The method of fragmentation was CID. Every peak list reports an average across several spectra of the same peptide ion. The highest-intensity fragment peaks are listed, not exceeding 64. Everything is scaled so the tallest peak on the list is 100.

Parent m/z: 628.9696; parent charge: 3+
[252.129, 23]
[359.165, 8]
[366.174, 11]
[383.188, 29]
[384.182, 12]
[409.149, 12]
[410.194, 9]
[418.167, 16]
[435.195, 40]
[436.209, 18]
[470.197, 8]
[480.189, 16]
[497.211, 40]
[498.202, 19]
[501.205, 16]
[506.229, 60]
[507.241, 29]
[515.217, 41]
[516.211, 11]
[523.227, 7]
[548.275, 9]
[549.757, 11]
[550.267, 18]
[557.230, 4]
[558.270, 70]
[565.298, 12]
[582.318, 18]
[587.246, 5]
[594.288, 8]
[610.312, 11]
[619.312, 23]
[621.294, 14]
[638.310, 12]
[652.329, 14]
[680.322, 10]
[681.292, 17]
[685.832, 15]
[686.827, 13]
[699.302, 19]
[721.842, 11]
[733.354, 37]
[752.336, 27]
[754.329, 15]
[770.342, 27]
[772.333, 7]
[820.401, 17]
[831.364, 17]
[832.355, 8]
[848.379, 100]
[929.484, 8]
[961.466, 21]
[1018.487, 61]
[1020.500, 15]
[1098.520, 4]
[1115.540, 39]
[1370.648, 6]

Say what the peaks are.
- y3, 435.195
- y4, 506.229
- y5, 619.312
- y6, 733.354
- y7, 848.379
- y8, 961.466
- y9, 1018.487
- y10, 1115.540
- y10(2+), 558.270
- y13, 1370.648
- y13(2+), 685.832
- y16(2+), 820.401
- b5, 515.217
- b7, 699.302
- b8, 770.342
- y3-NH3, 418.167
- y7-NH3, 831.364
- y10-NH3, 1098.520
- y10-NH3(2+), 549.757
- b5-H2O, 497.211
- b5-NH3, 498.202
- b7-H2O, 681.292
- b8-H2O, 752.336
- PGLD internal, 383.188
- NPTA internal, 384.182
- PSAPG internal, 410.194
- PGLDNL internal, 610.312
- y4 iso1, 507.241
- b5 iso1, 516.211
- y7-NH3 iso1, 832.355

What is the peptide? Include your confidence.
{"MNPTAPSAPGLDNLAC(+57.02)QK": "firm, 99%"}

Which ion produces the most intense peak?
m/z 848.379 is identified as y7, representing the last 7 residues (DNLACQK), charge 1+.